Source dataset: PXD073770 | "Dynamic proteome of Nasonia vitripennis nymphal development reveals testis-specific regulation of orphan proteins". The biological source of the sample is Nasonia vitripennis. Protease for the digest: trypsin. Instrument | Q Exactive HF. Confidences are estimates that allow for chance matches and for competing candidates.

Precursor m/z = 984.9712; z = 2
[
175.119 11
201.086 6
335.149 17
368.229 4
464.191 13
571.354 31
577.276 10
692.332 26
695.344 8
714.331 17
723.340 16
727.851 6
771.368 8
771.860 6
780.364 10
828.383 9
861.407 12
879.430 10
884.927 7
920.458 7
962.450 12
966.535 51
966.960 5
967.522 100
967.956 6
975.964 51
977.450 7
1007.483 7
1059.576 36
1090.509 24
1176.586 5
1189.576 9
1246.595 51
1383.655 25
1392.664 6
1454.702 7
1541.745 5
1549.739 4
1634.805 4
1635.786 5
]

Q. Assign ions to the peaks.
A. 175.119 y1 | 201.086 b2 | 335.149 y2 | 464.191 y3 | 577.276 y4 | 692.332 y11 2+ | 695.344 a7 | 714.331 y5 | 723.340 b7 | 727.851 y12 2+ | 771.368 y13 2+ | 780.364 b8 | 828.383 y14 2+ | 861.407 y6 | 879.430 b9 | 884.927 y15 2+ | 920.458 y16 2+ | 962.450 y7 | 975.964 prec-H2O 2+ | 1007.483 b10 | 1090.509 y8 | 1189.576 y9 | 1246.595 y10 | 1383.655 y11 | 1392.664 b13 | 1454.702 y12 | 1634.805 b15

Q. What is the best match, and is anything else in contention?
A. EALNSAHGVQTFHIEC[Carbamidomethyl]R (confidence 99%)

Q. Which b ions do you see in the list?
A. b2, b7, b8, b9, b10, b13 and b15.

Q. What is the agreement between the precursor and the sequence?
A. The calculated value is m/z 984.9709, and the resulting error is +0.3 ppm.